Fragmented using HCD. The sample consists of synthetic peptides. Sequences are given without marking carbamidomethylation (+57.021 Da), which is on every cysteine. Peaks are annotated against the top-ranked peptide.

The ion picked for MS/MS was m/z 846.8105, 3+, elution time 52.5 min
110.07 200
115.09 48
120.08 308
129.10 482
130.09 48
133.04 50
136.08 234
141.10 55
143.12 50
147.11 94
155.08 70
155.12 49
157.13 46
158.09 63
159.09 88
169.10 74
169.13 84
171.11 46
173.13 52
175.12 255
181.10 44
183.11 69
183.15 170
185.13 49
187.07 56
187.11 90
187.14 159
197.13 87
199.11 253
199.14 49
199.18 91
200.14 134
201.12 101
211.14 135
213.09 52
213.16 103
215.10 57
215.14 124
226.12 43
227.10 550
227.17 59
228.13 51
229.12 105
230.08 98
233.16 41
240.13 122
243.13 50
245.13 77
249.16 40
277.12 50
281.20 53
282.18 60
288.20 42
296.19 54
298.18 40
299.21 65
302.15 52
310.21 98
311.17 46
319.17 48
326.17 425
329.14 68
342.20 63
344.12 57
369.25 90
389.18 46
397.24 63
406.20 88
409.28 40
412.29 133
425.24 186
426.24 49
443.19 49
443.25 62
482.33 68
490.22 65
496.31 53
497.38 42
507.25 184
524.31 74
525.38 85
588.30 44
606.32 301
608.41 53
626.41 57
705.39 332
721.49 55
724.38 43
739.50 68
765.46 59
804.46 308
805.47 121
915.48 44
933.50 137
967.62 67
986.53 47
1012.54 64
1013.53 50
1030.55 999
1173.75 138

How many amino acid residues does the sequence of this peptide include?
Length: 24 residues.

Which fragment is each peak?
175.12 -> y1, 319.17 -> y3, 406.20 -> y4, 507.25 -> y5, 606.32 -> y6, 705.39 -> y7, 804.46 -> y8, 933.50 -> y9, 1030.55 -> y10, 200.14 -> b2, 299.21 -> b3, 412.29 -> b4, 525.38 -> b5, 739.50 -> b7, 967.62 -> b9, 158.09 -> y1-NH3, 245.13 -> y2-NH3, 302.15 -> y3-NH3, 389.18 -> y4-NH3, 490.22 -> y5-NH3, 588.30 -> y6-H2O, 915.48 -> y9-H2O, 1012.54 -> y10-H2O, 1013.53 -> y10-NH3, 183.11 -> b2-NH3, 281.20 -> b3-H2O, 282.18 -> b3-NH3, 141.10 -> b3-H2O++, 608.41 -> b6-H2O, 497.38 -> a5, 311.17 -> internal NVP, 326.17 -> internal VPE, 329.14 -> internal DVN, 342.20 -> internal ILD, 344.12 -> internal NDN, 425.24 -> internal VPEV, 443.19 -> internal VNDN, 443.25 -> internal TILD, 524.31 -> internal PEVVV

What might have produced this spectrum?
AKVLITILDVNDNVPEVVVTSGSR 99%

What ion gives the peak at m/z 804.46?
The peak at m/z 804.46 is assigned to y8, which represents the last 8 residues (VVVTSGSR), charge 1+.

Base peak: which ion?
The peak at m/z 1030.55 comes from y10, that is, the last 10 residues (PEVVVTSGSR), charge 1+.

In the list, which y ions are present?
y1, y3, y4, y5, y6, y7, y8, y9 and y10.